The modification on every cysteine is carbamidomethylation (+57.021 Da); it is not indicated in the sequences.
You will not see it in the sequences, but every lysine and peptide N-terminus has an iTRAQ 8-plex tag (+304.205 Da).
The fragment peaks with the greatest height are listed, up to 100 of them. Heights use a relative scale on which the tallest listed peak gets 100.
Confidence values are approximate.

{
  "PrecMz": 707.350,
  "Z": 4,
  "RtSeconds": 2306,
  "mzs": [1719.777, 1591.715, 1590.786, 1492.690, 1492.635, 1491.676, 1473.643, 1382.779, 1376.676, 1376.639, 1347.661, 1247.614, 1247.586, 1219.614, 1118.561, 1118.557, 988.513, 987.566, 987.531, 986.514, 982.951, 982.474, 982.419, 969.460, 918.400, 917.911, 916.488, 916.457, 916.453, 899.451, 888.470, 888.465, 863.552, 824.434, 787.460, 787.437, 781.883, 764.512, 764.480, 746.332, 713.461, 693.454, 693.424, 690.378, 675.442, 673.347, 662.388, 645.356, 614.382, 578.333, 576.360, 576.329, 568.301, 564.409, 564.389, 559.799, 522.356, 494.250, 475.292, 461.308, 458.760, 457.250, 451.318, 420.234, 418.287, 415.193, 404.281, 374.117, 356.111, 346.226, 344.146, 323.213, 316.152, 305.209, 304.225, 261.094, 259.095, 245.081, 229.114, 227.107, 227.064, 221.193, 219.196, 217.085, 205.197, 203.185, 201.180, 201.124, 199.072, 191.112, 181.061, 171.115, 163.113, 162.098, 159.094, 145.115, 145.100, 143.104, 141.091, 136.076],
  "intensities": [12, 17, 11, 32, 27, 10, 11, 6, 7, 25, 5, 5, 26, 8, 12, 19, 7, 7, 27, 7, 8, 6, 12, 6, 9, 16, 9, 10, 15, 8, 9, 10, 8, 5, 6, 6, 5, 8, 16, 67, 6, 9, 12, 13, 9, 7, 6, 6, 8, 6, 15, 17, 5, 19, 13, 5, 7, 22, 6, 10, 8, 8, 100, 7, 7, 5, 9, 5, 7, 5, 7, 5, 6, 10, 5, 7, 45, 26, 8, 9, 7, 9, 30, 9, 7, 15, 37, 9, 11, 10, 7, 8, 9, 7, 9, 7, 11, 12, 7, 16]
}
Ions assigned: 451.318 [y1 +K], 564.409 [y2 +I], 693.454 [y3 +E], 764.480 [y4 +A], 863.552 [y5 +V], 461.308 [b1 +R], 576.329 [b2 +D], 690.378 [b3 +N], 787.437 [b4 +P], 916.488 [b5 +E], 987.531 [b6 +A], 1118.557 [b7 +M], 1247.586 [b8 +E], 1376.639 [b9 +E], 1491.676 [b10 +D], 746.332 [b10^2], 1719.777 [b12 +VE], 917.911 [b13^2 +D], 982.419 [b14^2 +E], 675.442 [y3-H2O], 1219.614 [y8-NH3], 781.883 [y11-NH3^2], 673.347 [b3-NH3], 899.451 [b5-NH3], 1473.643 [b10-H2O], 662.388 [a3], 344.146 [internal EDV], 356.111 [internal EED-H2O], 374.117 [internal EED]
Call: RDNPEAMEEDVEDEVAEIK
Confidence in the match: very high, 99%
Modified residues: only the fixed ones
Chemical formula: C104[13C]14H192N30[15N]2O45S
Theoretical neutral mass: 2825.3850 Da
Explained intensity: 40%
Cleavages seen: 17 of 18
Order not shown by the fragments: V11-E12

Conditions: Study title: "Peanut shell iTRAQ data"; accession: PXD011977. The biological source of the sample is Arachis hypogaea. Recorded for this sample: run type: fraction series; material: shell; extract: high-pH reversed-phase peptide fraction; itraq channels: mixed treatment conditions. The enzyme used for digestion was trypsin. The instrument in this experiment was TripleTOF 5600.